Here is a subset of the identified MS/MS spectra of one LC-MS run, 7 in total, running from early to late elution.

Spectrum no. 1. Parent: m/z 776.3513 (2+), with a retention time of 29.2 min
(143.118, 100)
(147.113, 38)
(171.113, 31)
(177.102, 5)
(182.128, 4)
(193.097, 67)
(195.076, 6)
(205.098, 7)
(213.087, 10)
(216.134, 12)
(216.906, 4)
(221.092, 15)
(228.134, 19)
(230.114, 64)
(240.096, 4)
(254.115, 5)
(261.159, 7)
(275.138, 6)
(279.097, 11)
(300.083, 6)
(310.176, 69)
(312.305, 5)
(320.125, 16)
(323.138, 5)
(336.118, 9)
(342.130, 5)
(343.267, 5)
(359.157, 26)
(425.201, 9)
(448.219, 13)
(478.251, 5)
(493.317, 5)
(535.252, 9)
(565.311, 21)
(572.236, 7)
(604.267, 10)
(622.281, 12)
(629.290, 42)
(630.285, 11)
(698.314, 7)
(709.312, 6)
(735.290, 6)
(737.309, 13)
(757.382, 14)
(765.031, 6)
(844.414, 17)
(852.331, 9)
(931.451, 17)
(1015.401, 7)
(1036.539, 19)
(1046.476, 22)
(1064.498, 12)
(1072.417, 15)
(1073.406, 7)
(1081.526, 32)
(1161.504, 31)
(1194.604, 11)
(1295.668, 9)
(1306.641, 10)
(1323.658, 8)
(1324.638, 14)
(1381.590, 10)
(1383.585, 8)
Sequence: GIGYDDSSKGFDYK, high
Matched peaks: 147.113 y1+, 310.176 y2+, 425.201 y3+, 629.290 y5+, 757.382 y6+, 844.414 y7+, 931.451 y8+, 1046.476 y9+, 1161.504 y10+, 1381.590 y12+, 171.113 b2+, 228.134 b3+, 143.118 a2+, 177.102 int. GF-CO, 193.097 int. GY-CO, 205.098 int. GF, 216.134 int. SK, 221.092 int. GY, 279.097 int. YD, 320.125 int. GFD, 336.118 int. GYD, 448.219 int. KGFD

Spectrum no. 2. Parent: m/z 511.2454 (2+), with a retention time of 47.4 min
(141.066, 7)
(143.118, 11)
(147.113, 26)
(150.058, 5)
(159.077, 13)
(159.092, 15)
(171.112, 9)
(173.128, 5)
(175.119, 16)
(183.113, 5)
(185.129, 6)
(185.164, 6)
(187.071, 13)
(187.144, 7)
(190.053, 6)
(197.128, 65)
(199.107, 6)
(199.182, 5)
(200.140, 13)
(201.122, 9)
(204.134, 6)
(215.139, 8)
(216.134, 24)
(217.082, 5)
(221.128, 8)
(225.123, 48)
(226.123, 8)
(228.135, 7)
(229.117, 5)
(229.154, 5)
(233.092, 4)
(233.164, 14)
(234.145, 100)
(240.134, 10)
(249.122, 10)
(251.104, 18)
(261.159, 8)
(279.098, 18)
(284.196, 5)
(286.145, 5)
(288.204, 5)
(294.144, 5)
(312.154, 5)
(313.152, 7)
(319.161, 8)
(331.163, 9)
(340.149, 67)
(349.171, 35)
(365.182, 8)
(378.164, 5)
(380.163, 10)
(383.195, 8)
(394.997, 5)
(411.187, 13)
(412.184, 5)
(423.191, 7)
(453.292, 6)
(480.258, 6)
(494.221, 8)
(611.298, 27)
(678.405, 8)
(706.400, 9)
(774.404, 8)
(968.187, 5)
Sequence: (pyro)-QLDAVYDSK, high
Matched peaks: 147.113 y1+, 234.145 y2+, 349.171 y3+, 611.298 y5+, 225.123 b2+, 340.149 b3+, 411.187 b4+, 216.134 y2-H2O+, 331.163 y3-H2O+, 494.221 y4-H2O+, 197.128 a2+, 312.154 a3+, 383.195 a4+, 143.118 int. AV-CO, 159.077 int. DA-CO, 171.112 int. AV, 187.071 int. DA, 201.122 int. LD-CO, 229.117 int. LD, 251.104 int. YD-CO, 279.098 int. YD, 378.164 int. VYD

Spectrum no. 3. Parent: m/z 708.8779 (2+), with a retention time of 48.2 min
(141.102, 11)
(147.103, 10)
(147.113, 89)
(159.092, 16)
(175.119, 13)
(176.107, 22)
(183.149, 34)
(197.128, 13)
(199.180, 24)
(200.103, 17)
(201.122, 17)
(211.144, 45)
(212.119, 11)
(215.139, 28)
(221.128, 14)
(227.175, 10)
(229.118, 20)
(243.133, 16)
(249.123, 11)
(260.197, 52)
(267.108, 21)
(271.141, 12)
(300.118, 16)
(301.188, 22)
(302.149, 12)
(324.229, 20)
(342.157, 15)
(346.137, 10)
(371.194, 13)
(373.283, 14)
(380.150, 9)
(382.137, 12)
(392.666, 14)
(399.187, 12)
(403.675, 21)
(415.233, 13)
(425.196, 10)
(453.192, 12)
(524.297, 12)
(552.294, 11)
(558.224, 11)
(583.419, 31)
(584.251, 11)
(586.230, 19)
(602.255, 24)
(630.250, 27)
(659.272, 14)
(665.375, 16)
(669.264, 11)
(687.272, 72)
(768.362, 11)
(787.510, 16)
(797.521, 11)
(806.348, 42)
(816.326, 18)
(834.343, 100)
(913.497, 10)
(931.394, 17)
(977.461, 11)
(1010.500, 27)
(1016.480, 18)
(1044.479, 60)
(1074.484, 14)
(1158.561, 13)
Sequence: FTDEHGFPIIIK, high
Matched peaks: 147.113 y1+, 260.197 y2+, 373.283 y3+, 583.419 y5+, 787.510 y7+, 249.123 b2+, 630.250 b5+, 687.272 b6+, 834.343 b7+, 931.394 b8+, 1044.479 b9+, 346.137 b3-H2O+, 669.264 b6-H2O+, 816.326 b7-H2O+, 221.128 a2+, 602.255 a5+, 806.348 a7+, 1016.480 a9+, 302.149 int. GFP, 324.229 int. PII, 342.157 int. HGF, 382.137 int. DEH, 415.233 int. GFPI

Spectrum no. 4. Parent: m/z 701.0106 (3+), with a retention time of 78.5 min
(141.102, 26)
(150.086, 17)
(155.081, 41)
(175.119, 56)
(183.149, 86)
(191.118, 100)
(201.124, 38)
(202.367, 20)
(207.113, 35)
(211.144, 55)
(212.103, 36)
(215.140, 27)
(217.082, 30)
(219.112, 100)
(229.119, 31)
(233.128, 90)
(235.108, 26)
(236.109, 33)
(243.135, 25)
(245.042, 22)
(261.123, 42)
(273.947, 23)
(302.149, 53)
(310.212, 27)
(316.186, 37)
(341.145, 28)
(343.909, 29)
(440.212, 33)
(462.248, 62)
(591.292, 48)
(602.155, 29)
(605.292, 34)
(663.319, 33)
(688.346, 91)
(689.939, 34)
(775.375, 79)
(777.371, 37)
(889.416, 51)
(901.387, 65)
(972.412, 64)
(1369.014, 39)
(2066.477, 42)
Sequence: AFIPYTPGFFANSPEGMVR, fairly high
Matched peaks: 175.119 y1+, 462.248 y4+, 591.292 y5+, 688.346 y6+, 775.375 y7+, 889.416 y8+, 219.112 b2+, 191.118 a2+, 302.149 int. PGF

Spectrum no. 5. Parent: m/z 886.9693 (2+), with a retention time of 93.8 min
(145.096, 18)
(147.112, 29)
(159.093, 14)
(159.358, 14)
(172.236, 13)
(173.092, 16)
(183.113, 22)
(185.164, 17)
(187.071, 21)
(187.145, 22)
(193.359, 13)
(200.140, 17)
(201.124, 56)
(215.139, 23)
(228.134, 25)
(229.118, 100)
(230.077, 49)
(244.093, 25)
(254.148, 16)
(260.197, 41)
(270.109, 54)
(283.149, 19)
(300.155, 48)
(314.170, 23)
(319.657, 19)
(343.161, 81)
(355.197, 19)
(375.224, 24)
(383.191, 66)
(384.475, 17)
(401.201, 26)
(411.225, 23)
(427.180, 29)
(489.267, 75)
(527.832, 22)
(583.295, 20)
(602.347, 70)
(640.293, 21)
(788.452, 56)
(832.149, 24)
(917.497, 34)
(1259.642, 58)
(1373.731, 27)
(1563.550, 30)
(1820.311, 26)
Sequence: LDATLNDLESVINDLK, high
Matched peaks: 147.112 y1+, 260.197 y2+, 375.224 y3+, 489.267 y4+, 602.347 y5+, 788.452 y7+, 917.497 y8+, 1259.642 y11+, 229.118 b2+, 300.155 b3+, 401.201 b4+, 383.191 b4-H2O+, 201.124 a2+, 145.096 int. AT-CO, 173.092 int. AT, 187.071 int. DA, 187.145 int. TL-CO, 200.140 int. LN-CO, 215.139 int. TL, 228.134 int. LN, 230.077 int. ND, 343.161 int. LND

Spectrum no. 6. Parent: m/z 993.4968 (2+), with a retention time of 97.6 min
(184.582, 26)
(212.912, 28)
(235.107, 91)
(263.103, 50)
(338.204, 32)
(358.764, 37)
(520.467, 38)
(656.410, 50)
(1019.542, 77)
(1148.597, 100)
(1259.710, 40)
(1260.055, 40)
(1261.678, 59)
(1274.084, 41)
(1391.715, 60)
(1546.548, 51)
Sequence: DFLGYEIEYAETLGPLR, fairly high
Matched peaks: 656.410 y6+, 1148.597 y10+, 1261.678 y11+, 263.103 b2+, 235.107 a2+

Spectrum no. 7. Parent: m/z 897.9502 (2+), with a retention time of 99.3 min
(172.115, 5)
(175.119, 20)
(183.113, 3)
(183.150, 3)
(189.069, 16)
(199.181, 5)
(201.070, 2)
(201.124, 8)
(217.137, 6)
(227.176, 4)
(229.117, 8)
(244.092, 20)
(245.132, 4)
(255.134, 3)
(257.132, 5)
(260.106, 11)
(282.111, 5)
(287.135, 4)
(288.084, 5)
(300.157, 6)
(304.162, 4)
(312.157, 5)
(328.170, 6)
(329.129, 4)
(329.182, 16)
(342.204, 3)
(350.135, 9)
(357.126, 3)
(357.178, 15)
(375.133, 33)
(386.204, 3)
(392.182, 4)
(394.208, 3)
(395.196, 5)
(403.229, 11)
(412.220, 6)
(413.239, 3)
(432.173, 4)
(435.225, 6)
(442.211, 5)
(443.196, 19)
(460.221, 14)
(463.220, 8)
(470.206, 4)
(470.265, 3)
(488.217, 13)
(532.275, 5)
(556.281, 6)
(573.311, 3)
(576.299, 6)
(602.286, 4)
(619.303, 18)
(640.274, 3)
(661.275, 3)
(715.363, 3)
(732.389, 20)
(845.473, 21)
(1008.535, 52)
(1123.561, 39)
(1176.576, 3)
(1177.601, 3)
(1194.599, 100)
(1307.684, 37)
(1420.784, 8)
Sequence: MGADLIADYIISEVER, high
Matched peaks: 175.119 y1+, 304.162 y2+, 403.229 y3+, 532.275 y4+, 619.303 y5+, 732.389 y6+, 845.473 y7+, 1008.535 y8+, 1123.561 y9+, 1194.599 y10+, 1307.684 y11+, 189.069 b2+, 260.106 b3+, 375.133 b4+, 488.217 b5+, 287.135 y2-NH3+, 386.204 y3-NH3+, 715.363 y6-NH3+, 357.126 b4-H2O+, 470.206 b5-H2O+, 460.221 a5+, 183.113 int. IS-H2O, 199.181 int. LI-CO, 201.124 int. IS, 227.176 int. LI, 229.117 int. DL, 244.092 int. GAD, 300.157 int. ADL, 342.204 int. DLI, 350.135 int. ADY, 357.178 int. GADL, 392.182 int. DYI, 413.239 int. ADLI, 463.220 int. IADY

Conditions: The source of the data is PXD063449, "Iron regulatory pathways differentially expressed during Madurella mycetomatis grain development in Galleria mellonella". The sample was sourced from Madurella mycetomatis. Experimental condition: strain: MM55; material: mycelia; treatment: iron limitation; time: 7 days; medium: iron-deplete yeast nitrogen base with glucose and glutamine, pH 6.5; extract: SDS lysate, FASP tryptic digest. Proteins were cut into peptides with trypsin. MS/MS on Q Exactive, fragmentation by HCD.